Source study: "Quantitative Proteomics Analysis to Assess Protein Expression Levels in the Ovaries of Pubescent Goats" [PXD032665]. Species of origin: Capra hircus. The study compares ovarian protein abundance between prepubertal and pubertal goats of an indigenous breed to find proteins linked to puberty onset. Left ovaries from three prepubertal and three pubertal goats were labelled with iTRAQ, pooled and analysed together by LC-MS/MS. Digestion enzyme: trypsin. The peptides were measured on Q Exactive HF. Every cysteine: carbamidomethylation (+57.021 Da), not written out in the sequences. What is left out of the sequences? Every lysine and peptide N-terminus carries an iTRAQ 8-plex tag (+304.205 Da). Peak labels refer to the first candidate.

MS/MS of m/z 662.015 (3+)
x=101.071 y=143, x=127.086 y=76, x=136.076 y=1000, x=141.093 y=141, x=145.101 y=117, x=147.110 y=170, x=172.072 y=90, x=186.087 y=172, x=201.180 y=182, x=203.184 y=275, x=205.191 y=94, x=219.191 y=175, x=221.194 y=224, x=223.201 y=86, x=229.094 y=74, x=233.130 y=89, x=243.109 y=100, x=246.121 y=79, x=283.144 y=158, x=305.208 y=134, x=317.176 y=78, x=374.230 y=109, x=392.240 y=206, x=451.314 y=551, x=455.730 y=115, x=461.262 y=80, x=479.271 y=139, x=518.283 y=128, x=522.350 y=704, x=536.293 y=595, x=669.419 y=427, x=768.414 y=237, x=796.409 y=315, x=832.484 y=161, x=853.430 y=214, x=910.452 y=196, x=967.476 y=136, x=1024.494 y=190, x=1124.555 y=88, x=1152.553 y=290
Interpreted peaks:
451.314,y1 +K
522.350,y2 +A
669.419,y3 +F
832.484,y4 +Y
392.240,b1 +S
479.271,b2 +S
536.293,b3 +G
796.409,b5 +PY
853.430,b6 +G
910.452,b7 +G
967.476,b8 +G
1024.494,b9 +G
1152.553,b10 +Q
461.262,b2-H2O
518.283,b3-H2O
768.414,a5
1124.555,a10
172.072,internal-GGG
186.087,internal-GQ
229.094,internal-GGGG
243.109,internal-GGQ
101.071,immonium Q
136.076,immonium Y
305.208,tag ion
Putative peptide: SSGPYGGGGQYFAK (prob. 0.99)
Calculated monoisotopic mass: 1983.0311 Da
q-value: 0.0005
Neutral mass: 1983.023 Da
Residues whose order the peaks leave open: P4-Y5